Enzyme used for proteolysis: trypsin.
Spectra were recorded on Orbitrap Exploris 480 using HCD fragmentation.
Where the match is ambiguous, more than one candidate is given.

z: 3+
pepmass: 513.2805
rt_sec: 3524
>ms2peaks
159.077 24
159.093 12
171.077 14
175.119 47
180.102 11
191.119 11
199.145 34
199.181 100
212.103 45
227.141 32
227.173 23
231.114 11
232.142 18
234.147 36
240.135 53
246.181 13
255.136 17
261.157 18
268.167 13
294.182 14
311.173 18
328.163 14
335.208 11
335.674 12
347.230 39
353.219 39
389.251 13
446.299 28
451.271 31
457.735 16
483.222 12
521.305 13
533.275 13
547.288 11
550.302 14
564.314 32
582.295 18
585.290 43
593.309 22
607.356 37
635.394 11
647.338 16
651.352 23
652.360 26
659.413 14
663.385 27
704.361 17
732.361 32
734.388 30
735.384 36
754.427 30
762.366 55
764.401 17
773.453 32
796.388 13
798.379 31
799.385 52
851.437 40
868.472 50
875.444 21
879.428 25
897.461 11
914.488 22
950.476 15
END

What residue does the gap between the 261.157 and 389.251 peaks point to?
Gap 128.094: lysine (K), residue mass 128.095.

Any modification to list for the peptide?
Yep: cyclisation to pyroglutamate on the N-terminus.

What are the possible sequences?
[Gln->pyro-Glu]-QKIPNVIDEEKNK
Assignment confidence: 99%
Also possible: none

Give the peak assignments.
261.157 = y2, 389.251 = y3, 647.338 = y5, 762.366 = y6, 875.444 = y7, 593.309 = y10^2, 240.135 = b2, 353.219 = b3, 564.314 = b5, 663.385 = b6, 335.208 = b3-H2O, 547.288 = b5-NH3

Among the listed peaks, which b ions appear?
b2, b3, b5 and b6.